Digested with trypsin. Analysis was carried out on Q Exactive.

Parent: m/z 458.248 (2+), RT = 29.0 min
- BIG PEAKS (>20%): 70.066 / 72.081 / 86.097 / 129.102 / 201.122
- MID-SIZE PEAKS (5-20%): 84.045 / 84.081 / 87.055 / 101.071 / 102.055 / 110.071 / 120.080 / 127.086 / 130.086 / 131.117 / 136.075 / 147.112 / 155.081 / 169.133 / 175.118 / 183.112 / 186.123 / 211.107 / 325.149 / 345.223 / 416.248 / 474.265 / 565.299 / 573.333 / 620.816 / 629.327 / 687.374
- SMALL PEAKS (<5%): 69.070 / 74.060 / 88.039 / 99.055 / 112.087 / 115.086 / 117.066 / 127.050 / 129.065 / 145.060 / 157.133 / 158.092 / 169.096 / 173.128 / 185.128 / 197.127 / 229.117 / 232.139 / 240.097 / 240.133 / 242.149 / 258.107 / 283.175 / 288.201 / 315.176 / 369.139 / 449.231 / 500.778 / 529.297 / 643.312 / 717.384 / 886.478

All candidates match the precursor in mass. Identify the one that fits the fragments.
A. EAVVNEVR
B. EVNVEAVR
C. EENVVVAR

Best fit: B
Matched b and y ion counts: 1 for A, 6 for B and 2 for C.

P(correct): 99%
Labelled peaks: imm. V at 72.081 | imm. E-18 at 84.045 | imm. N at 87.055 | a1 at 102.055 | imm. R-17 at 112.087 | y1-17 at 158.092 | y1 at 175.118 | a2 at 201.122 | b2-18 at 211.107 | b2 at 229.117 | b3-18 at 325.149 | y3 at 345.223 | y4 at 474.265 | y5 at 573.333 | y6 at 687.374